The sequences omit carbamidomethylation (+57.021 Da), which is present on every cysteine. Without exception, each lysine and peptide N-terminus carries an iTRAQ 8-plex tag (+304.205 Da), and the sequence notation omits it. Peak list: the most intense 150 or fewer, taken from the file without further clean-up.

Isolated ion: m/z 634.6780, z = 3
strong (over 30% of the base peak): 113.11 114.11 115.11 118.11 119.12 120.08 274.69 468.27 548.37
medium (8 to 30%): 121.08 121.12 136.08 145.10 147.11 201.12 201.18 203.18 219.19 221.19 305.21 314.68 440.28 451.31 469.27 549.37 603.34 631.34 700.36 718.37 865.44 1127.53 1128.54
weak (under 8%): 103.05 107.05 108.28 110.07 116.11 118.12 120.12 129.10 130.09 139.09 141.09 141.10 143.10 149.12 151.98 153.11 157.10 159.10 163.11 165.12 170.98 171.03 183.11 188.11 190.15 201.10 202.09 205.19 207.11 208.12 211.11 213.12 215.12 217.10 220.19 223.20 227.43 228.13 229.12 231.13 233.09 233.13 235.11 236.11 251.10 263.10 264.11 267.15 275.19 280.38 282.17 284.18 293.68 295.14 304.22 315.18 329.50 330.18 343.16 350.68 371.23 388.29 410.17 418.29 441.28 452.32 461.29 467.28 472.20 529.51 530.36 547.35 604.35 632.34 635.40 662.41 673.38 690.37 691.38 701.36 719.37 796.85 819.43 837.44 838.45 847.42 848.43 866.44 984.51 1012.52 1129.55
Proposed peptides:
1) YYSFFDLNPK, confident, 99%
Error: -3.3 ppm | Explained intensity: 62% | Bond coverage: 9 of 9 | Order taken from the database: none
Interpreted peaks: 113.11 tag reporter | 114.11 tag reporter | 115.11 tag reporter | 116.11 tag reporter | 118.11 tag reporter | 118.12 tag reporter | 119.12 tag reporter | 120.12 tag reporter | 121.12 tag reporter | 136.08 Y immonium | 228.13 int. LN | 229.12 int. DL | 263.10 int. FD | 264.11 int. FD 13C | 274.69 y2^2 | 275.19 y2^2 13C | 295.14 int. FF | 305.21 cleaved tag | 343.16 int. DLN | 440.28 a1 | 441.28 a1 13C | 451.31 y1 | 452.32 y1 13C | 468.27 b1 | 469.27 b1 13C | 530.36 y2-18 | 548.37 y2 | 549.37 y2 13C | 603.34 a2 | 604.35 a2 13C | 631.34 b2 | 632.34 b2 13C | 662.41 y3 | 690.37 a3 | 700.36 b3-18 | 701.36 b3-18 13C | 718.37 b3 | 719.37 b3 13C | 837.44 a4 | 838.45 a4 13C | 847.42 b4-18 | 865.44 b4 | 866.44 b4 13C | 984.51 a5 | 1012.52 b5 | 1127.53 b6 | 1128.54 b6 13C | 1129.55 b6 13C2

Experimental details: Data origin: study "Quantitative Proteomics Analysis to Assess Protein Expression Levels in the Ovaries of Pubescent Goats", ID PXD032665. Derived from Capra hircus. The digesting enzyme was trypsin. Instrument used: Q Exactive HF.